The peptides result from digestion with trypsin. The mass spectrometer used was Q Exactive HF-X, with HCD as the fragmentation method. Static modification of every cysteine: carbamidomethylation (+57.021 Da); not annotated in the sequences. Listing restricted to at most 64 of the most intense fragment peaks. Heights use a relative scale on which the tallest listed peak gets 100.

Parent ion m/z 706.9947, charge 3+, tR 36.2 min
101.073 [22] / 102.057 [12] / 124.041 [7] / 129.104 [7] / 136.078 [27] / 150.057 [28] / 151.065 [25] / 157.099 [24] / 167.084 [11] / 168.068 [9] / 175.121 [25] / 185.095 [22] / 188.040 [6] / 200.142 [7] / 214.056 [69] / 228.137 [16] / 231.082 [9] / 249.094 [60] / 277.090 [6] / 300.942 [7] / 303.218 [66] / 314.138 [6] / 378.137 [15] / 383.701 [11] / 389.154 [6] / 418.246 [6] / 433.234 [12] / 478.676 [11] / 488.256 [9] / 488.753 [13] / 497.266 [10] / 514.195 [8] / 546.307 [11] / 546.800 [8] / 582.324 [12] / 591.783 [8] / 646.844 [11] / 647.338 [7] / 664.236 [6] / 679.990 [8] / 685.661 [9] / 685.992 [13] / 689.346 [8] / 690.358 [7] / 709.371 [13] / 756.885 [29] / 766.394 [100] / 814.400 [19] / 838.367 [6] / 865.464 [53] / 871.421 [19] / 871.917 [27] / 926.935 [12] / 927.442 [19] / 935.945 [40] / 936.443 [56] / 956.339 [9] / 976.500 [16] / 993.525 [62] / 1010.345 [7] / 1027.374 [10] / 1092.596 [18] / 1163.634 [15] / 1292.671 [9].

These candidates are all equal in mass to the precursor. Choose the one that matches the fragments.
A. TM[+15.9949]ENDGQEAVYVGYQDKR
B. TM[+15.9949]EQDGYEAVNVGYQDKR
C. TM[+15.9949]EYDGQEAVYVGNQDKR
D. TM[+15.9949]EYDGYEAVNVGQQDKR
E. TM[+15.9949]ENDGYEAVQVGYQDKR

Choice E, TM[+15.9949]ENDGYEAVQVGYQDKR.

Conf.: 99%
Annotated peaks: y1 175.121, y2 303.218, y3 418.246, y4 546.307, y5 709.371, y6 766.394, y6²⁺ 383.701, y7 865.464, y7²⁺ 433.234, y8 993.525, y8²⁺ 497.266, y9 1092.596, y9²⁺ 546.800, y10 1163.634, y10²⁺ 582.324, y11 1292.671, y11²⁺ 646.844, y13²⁺ 756.885, y14²⁺ 814.400, y15²⁺ 871.421, y16²⁺ 935.945, b2 249.094, b3 378.137, b6 664.236, b8 956.339, b9 1027.374, y8-NH3 976.500, y8-H2O²⁺ 488.256, y8-NH3²⁺ 488.753, y16-H2O²⁺ 926.935, b2-CH4SO 185.095, b2-H2O 231.082, b3-CH4SO 314.138, b9-NH3 1010.345, prec-CH4SO³⁺ 685.661, int VG-CO 129.104, int VG 157.099, int VQ-CO 200.142, int VQ 228.137, int M[+15.9949]E 277.090, imm Q 101.073, imm E 102.057, imm Y 136.078, prec-CH4SO³⁺ isotope 685.992, y15²⁺ isotope 871.917, y16-H2O²⁺ isotope 927.442, y16²⁺ isotope 936.443